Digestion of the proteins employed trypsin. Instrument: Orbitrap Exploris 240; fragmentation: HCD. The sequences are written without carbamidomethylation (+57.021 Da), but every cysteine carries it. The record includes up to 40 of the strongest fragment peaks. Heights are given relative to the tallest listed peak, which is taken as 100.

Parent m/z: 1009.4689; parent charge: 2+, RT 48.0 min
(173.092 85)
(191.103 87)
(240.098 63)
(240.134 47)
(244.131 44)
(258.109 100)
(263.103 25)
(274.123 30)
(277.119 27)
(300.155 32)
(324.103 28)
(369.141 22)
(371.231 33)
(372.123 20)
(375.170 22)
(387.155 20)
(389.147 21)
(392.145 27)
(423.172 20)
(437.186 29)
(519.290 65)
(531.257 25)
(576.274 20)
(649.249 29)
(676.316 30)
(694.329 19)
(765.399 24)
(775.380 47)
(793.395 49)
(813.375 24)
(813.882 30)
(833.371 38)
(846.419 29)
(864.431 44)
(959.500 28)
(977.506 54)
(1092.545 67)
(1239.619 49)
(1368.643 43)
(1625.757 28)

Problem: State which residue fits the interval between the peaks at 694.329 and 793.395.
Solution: The separation is 99.066, consistent with valine (V) at residue mass 99.068.

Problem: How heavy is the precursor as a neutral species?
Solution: That works out to 2016.923 Da: (m/z − 1.00728) × 2.

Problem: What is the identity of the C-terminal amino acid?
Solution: A (alanine).

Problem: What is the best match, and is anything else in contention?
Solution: EKLCYVALDFEQEMATA
Confidence: 0.99

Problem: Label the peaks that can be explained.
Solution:
  191.103 y2
  371.231 b3
  531.257 b4
  694.329 b5
  793.395 b6
  864.431 b7
  977.506 b8
  1092.545 b9
  1239.619 b10
  1368.643 b11
  1625.757 b13
  813.375 b13++
  173.092 y2-H2O
  244.131 y3-H2O
  375.170 y4-H2O
  240.134 b2-H2O
  676.316 b5-H2O
  775.380 b6-H2O
  846.419 b7-H2O
  959.500 b8-H2O
  765.399 a6
  240.098 int. EQ-H2O
  258.109 int. EQ
  263.103 int. DF
  274.123 int. LC
  277.119 int. FE
  300.155 int. ALD
  324.103 int. CY
  369.141 int. EQE-H2O
  387.155 int. EQE
  389.147 int. QEM
  392.145 int. DFE
  423.172 int. CYV
  437.186 int. LCY
  813.882 b13++ isotope

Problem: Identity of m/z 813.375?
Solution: The peak at m/z 813.375 comes from b13++, that is, the first 13 residues (EKLCYVALDFEQE), charge 2+.

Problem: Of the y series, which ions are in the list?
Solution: y2.

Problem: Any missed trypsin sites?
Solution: 1 left uncut: after K2.